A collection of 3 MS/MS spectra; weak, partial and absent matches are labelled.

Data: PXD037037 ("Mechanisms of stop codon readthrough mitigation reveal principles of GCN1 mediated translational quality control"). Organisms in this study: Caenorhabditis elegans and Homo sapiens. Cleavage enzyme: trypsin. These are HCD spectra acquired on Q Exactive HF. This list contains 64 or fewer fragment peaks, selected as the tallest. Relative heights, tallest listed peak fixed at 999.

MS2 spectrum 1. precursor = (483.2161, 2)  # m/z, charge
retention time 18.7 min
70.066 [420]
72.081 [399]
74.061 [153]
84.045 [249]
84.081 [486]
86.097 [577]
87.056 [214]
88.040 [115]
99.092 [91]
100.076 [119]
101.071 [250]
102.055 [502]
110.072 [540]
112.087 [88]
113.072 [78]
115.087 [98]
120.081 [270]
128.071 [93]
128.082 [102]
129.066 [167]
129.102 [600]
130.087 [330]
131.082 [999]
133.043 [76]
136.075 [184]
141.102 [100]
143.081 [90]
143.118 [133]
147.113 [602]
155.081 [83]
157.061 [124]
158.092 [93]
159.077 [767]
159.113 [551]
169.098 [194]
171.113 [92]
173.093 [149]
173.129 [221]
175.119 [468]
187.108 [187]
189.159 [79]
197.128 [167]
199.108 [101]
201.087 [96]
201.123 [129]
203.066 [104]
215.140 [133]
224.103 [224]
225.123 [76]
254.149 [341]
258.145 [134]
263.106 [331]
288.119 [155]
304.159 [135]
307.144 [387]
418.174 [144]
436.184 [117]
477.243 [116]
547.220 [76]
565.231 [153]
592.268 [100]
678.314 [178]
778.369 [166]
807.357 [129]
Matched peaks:
- 147.113: y1
- 307.144: y2
- 436.184: y3
- 565.231: y4
- 678.314: y5
- 807.357: y6
- 159.077: b2
- 288.119: b3
- 129.102: y1-H2O
- 130.087: y1-NH3
- 418.174: y3-H2O
- 547.220: y4-H2O
- 131.082: a2
- 84.045: imm(E-H2O)
- 84.081: imm(K-NH3)
- 86.097: imm(L/I)
- 102.055: imm(E)
- 133.043: imm(C(cam))
Proposed peptide: SAELEEC[+57.0215]K, 99%
Precursor neutral mass: 964.418 Da | Termini: one end was not made by the enzyme

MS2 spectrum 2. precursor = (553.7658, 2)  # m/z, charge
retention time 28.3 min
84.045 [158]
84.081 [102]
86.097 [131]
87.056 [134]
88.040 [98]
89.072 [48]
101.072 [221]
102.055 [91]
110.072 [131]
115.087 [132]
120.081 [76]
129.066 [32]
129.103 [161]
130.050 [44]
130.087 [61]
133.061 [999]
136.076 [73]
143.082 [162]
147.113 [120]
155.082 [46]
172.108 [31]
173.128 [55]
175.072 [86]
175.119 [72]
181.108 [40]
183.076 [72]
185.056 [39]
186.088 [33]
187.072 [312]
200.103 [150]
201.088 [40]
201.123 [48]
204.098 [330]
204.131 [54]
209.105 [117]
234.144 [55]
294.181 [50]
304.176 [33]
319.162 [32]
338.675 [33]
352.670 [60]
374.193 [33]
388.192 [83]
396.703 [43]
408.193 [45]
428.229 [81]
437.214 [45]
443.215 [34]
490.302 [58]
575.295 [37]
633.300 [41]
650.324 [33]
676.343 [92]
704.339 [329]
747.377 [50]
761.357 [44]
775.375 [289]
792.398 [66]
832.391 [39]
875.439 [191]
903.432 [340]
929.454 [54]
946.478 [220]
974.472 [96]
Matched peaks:
- 133.061: y1
- 204.098: y2
- 143.082: b2
- 428.229: b4
- 575.295: b5
- 704.339: b6
- 352.670: b6++
- 775.375: b7
- 388.192: b7++
- 903.432: b8
- 974.472: b9
- 186.088: y2-H2O
- 187.072: y2-NH3
- 443.215: b8-H2O++
- 115.087: a2
- 676.343: a6
- 747.377: a7
- 875.439: a8
- 946.478: a9
- 172.108: internal AQ-CO
- 183.076: internal AE-H2O
- 200.103: internal AQ
- 201.088: internal AE
- 304.176: internal RF
- 84.045: imm(E-H2O)
- 87.056: imm(N)
- 101.072: imm(Q)
- 102.055: imm(E)
- 120.081: imm(F)
Proposed peptide: AAERFEAQAN, 99%
Precursor neutral mass: 1105.517 Da | Termini: one end was not made by the enzyme

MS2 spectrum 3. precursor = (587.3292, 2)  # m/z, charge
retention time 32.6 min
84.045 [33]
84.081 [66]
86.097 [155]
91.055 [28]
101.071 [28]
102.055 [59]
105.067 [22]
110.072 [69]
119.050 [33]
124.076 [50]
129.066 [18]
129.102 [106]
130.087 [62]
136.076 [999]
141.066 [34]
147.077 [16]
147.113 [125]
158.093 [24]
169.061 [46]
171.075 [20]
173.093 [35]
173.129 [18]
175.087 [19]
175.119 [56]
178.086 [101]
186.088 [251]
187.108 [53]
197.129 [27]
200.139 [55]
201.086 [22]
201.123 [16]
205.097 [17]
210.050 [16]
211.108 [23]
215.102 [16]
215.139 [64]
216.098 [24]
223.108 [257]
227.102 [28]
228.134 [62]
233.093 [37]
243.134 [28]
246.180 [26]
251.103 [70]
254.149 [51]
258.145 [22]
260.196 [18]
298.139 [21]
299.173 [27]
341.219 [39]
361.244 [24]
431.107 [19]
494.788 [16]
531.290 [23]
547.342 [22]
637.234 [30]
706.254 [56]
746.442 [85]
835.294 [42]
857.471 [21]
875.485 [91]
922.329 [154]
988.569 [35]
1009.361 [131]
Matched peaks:
- 147.113: y1
- 260.196: y2
- 361.244: y3
- 547.342: y4
- 746.442: y6
- 875.485: y7
- 988.569: y8
- 494.788: y8++
- 186.088: b2
- 299.173: b3
- 129.102: y1-H2O
- 130.087: y1-NH3
- 857.471: y7-H2O
- 169.061: b2-NH3
- 158.093: a2
- 84.045: imm(E-H2O)
- 84.081: imm(K-NH3)
- 86.097: imm(L/I)
- 101.071: imm(Q)
- 102.055: imm(E)
Proposed peptide: ANIEAQK[+58.0055]TIK, 75%
Precursor neutral mass: 1172.644 Da